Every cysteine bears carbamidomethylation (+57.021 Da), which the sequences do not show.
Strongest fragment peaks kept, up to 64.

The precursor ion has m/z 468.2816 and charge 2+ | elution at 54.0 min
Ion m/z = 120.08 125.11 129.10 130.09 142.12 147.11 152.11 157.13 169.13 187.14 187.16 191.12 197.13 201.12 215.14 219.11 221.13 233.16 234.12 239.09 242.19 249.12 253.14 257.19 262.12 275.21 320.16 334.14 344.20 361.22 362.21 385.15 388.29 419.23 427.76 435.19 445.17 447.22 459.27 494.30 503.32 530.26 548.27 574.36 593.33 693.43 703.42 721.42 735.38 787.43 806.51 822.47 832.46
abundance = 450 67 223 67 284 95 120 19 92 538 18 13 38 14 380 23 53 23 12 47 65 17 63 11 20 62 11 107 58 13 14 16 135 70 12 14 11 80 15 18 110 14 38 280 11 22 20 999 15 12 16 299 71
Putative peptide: LTFADLKK (very strong)
Modified residues: none; Formula: C44H74N10O12; Cleavages seen: 7 of 7; From protein: Ubiquitin-like modifier-activating enzyme ATG7 (ATG7, O95352); Position in protein: 134-141; Protein's organism: Homo sapiens; Residues the ladder does not order: none
Annotated peaks: 120.08 immonium F, 129.10 y1-H2O+, 130.09 y1-NH3+, 147.11 y1+, 187.14 a2+, 191.12 internal FA-CO, 197.13 b2-H2O+, 215.14 b2+, 219.11 internal FA, 221.13 internal TF-CO, 242.19 internal LK, 249.12 internal TF, 275.21 y2+, 320.16 internal TFA, 334.14 internal FAD, 344.20 b3-H2O+, 361.22 y6++, 362.21 b3+, 388.29 y3+, 435.19 internal TFAD, 447.22 internal FADL, 459.27 prec-H2O++, 503.32 y4+, 530.26 b5-H2O+, 548.27 b5+, 574.36 y5+, 703.42 y6-H2O+, 721.42 y6+, 822.47 y7+

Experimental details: The origin of the sample is Homo sapiens. MS2 fragmentation method: HCD.